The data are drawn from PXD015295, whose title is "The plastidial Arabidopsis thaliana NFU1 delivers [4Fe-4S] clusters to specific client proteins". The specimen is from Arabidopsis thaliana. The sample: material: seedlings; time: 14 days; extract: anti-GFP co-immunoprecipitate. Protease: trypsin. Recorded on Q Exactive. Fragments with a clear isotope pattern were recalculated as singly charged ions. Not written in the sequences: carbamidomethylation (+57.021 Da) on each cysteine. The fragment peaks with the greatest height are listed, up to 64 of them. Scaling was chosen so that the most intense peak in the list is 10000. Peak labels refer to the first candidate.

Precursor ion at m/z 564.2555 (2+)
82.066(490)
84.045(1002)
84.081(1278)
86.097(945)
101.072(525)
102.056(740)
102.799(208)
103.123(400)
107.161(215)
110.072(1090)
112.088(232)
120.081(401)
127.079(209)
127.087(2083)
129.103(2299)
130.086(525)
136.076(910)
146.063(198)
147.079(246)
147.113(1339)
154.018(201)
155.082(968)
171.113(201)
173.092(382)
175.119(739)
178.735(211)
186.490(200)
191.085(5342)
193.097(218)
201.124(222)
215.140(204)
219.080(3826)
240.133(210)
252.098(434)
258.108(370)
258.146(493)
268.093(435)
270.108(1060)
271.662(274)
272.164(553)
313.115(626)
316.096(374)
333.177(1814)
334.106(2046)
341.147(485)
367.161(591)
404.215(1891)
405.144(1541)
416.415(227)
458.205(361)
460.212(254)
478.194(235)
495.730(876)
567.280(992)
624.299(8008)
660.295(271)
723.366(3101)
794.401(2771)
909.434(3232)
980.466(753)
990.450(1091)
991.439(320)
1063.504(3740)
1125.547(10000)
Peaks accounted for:
| m/z | ion |
|---|---|
| 147.11 | y1 |
| 333.18 | y3 |
| 404.22 | y4 |
| 567.28 | y5 |
| 624.30 | y6 |
| 723.37 | y7 |
| 794.40 | y8 |
| 909.43 | y9 |
| 980.47 | y10 |
| 219.08 | b2 |
| 334.11 | b3 |
| 405.14 | b4 |
| 129.10 | y1-H2O |
| 130.09 | y1-NH3 |
| 258.15 | y2-H2O |
| 155.08 | b2-CH4SO |
| 270.11 | b3-CH4SO |
| 316.10 | b3-H2O |
| 341.15 | b4-CH4SO |
| 660.30 | b7-CH4SO |
| 191.09 | a2 |
| 171.11 | AV internal |
| 258.11 | ADA internal |
| 84.08 | Imm-K-NH3 |
| 136.08 | Imm-Y |
Candidate: M(+15.99)ADAVGYAGQ(+0.98)K
Assignment confidence: very high, 98%
Not ruled out: -
Molecular formula: C47H74N12O18S
Theoretical neutral mass: 1126.4965 Da
Error: -0.0 ppm
Backbone bonds with an ion: 9 of 10
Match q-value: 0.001
Order not fixed by the main ion series: G9-Q10